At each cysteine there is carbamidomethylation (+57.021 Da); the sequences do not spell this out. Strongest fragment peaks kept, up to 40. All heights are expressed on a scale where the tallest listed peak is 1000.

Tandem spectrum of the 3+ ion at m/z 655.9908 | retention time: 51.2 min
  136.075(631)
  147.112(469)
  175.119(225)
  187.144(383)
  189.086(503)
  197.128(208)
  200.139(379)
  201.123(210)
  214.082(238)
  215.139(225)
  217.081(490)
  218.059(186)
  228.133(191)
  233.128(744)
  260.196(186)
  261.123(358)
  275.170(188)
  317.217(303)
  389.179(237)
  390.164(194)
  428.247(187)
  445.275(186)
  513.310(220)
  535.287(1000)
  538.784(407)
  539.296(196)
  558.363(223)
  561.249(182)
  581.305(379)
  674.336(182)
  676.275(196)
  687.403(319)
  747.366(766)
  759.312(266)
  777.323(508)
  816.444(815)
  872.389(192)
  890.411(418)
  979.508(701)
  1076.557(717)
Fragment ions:
816.44  y7
233.13  internal-PY-CO
1076.56  y9
979.51  y8
136.08  imm. Y
777.32  b7
189.09  a2
217.08  b2
147.11  y1
890.41  b8
538.78  y9²⁺
187.14  internal-TL-CO
261.12  internal-PY
687.40  y6
317.22  y3
759.31  b7-H2O
215.14  internal-TL
558.36  y5
197.13  internal-TL-H2O
676.28  b6
390.16  internal-PYE
872.39  b8-H2O
428.25  y4-NH3
445.28  y4
260.20  y2
561.25  b5
Proposed sequence: SESEKDTLPYEELQGLK (0.99)
Modifications: none | Intensity explained: 69% | Protein: Serine/threonine-protein kinase Nek9 (NEK9, Q8TD19) | Precursor neutral mass: 1964.951 Da

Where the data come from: This one is from Homo sapiens. The sample: clinical group: rheumatoid arthritis; material: CD14+ monocytes; treatment: tocilizumab; time: 4 months; method: LC-MS/MS Q Exactive. Fragmentation mode: HCD.